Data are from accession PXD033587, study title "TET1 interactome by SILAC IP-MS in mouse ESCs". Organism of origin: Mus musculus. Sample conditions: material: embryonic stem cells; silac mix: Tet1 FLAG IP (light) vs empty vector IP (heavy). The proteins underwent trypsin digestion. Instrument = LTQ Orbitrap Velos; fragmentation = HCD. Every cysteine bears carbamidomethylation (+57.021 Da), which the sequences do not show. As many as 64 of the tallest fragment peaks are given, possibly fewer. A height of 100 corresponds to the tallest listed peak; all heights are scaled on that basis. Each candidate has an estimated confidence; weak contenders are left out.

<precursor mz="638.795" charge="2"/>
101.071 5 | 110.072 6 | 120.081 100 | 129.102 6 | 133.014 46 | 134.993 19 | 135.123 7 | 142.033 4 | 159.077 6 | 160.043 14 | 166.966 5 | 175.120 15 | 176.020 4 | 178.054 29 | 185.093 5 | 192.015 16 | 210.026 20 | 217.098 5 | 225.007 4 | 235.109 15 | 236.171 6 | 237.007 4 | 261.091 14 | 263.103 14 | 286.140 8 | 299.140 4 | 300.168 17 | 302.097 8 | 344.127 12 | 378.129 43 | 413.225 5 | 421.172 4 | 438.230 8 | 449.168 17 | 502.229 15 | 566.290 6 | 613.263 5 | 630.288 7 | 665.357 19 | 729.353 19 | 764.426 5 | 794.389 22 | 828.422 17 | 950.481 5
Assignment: FDDAVVQSDM(+15.99)K(+6.02)
Confidence in the match: 0.99
Mods: oxidation on M10 and a heavy SILAC label on K11
Theoretical neutral mass: 1275.5748 Da
Intensity explained: 56%
Cleavages seen: 7 of 10
Precursor neutral mass: 1275.575 Da
Fragment matches: imm(F) (120.081); b3 (378.129); y6 (729.353); y6-64 (665.357); y7 (828.422); y2 (300.168); b4 (449.168); y4 (502.229); a2 (235.109); b2 (263.103); y4-64 (438.230); internal DAV (286.140); internal DDA (302.097); y1-18 (135.123); y5 (630.288); y5-64 (566.290); y2-64 (236.171); imm(Q) (101.071); y7-64 (764.426); y5-17 (613.263); a4 (421.172)